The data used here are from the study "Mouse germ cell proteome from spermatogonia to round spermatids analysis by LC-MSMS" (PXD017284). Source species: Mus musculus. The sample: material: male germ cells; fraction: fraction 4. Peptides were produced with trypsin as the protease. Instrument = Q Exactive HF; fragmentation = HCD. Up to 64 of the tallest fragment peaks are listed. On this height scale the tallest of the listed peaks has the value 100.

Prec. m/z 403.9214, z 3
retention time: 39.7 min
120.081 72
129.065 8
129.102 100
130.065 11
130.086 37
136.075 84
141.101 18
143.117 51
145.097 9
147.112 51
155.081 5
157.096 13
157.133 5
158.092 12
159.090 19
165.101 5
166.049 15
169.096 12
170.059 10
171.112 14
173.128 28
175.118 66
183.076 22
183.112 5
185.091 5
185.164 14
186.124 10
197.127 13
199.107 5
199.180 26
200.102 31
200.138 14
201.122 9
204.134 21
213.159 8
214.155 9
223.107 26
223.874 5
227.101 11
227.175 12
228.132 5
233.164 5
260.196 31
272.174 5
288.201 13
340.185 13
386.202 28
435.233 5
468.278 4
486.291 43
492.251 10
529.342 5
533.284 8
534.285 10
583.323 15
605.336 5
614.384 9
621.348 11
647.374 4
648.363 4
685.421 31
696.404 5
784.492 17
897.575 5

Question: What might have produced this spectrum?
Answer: AQILVAKPELK - 99%

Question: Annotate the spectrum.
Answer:
| m/z | ion |
|---|---|
| 147.11 | y1 |
| 260.20 | y2 |
| 486.29 | y4 |
| 614.38 | y5 |
| 685.42 | y6 |
| 784.49 | y7 |
| 897.58 | y8 |
| 200.10 | b2 |
| 129.10 | y1-H2O |
| 130.09 | y1-NH3 |
| 468.28 | y4-H2O |
| 183.08 | b2-NH3 |
| 340.19 | PEL internal |

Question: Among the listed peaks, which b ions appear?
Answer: b2.